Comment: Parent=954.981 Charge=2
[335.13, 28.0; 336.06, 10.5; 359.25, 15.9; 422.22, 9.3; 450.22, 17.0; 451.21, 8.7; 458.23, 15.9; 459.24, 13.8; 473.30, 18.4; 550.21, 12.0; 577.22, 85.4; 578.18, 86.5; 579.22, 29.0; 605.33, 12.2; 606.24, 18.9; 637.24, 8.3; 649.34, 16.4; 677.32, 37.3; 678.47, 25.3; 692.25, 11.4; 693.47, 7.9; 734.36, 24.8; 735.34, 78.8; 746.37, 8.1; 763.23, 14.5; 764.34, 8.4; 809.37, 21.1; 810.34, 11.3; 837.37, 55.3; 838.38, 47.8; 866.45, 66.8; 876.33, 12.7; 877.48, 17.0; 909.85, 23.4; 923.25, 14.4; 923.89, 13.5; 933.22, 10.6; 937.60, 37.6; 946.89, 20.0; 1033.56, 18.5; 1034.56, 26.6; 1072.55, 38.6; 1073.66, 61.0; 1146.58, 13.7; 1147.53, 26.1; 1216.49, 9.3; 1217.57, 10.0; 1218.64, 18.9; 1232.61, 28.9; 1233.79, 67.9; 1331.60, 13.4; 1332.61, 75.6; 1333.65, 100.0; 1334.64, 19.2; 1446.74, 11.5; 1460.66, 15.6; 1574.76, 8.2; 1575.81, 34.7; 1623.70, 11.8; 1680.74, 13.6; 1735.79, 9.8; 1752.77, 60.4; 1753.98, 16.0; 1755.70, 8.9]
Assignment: [TMT6plex]-GYQVC[Carbamidomethyl]PVLADIEC[Carbamidomethyl]R
Confidence in the match: 0.99
Chemical formula: C79[13C]4H134N21[15N]O25S2
Explained intensity: 38%
Backbone bonds with an ion: 9 of 13
Protein match: Mucin-5B (MUC5B, Q9HC84)
Taxon: Homo sapiens
Peak annotations:
- y2, 335.13
- a2, 422.22
- b2, 450.22
- a3, 550.21
- y4, 577.22
- b3, 578.18
- b3 iso1, 579.22
- a4, 649.34
- b4, 677.32
- y5, 692.25
- y6, 763.23
- y6 iso1, 764.34
- a5, 809.37
- b5, 837.37
- y7, 876.33
- b7, 1033.56
- y9, 1072.55
- b8, 1146.58
- b9, 1217.57
- y10, 1232.61
- y11, 1331.60
- b10, 1332.61
- b12, 1574.76

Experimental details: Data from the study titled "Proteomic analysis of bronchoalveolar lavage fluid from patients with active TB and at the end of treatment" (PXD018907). Taxon: Homo sapiens. The sample: material: bronchoalveolar lavage fluid supernatant; mixed groups: active TB pretreatment and end of treatment in one TMT set; extract: albumin and IgG depleted, C18 StageTip fractionated peptides; fraction: fraction 2. Protease for the digest: trypsin. Fragmentation was carried out by CID, with Orbitrap Fusion Lumos as the instrument. Expect fragment mass errors of up to 0.5 m/z.